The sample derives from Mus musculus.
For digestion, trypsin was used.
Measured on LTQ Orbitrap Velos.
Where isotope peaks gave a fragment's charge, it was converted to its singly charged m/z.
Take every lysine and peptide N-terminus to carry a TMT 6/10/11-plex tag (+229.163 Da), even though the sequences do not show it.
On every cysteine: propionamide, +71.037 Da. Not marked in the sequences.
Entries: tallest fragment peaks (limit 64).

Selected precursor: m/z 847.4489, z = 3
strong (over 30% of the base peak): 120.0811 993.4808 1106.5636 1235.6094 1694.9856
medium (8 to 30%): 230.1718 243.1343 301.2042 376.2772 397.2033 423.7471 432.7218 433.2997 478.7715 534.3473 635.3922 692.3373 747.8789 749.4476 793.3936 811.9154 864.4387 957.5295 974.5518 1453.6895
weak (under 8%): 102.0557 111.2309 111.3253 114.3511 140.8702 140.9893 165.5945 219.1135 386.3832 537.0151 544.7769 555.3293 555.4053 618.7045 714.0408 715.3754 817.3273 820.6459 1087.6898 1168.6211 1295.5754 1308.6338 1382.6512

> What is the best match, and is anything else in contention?
VTTM[+15.9949]DAELEFAIQPNTTGK - 99%

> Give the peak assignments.
376.28	y1+
433.30	y2+
534.35	y3+
635.39	y4+
749.45	y5+
423.75	y6++
974.55	y7+
793.39	b5+
864.44	b6+
993.48	b7+
1106.56	b8+
1235.61	b9+
957.53	y7-NH3+
478.77	y7-H2O++
219.11	FA internal
243.13	EL internal
102.06	Imm-E
120.08	Imm-F
230.17	tag ion

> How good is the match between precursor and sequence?
Computed m/z 847.4488, giving +0.1 ppm error.

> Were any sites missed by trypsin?
No, none.

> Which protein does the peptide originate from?
Moesin (Msn, P26041), residues 9 to 27 (shared; other genes: 2).

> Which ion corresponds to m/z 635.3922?
m/z 635.3922, ion y4+, the last 4 residues (TTGK), charge 1+.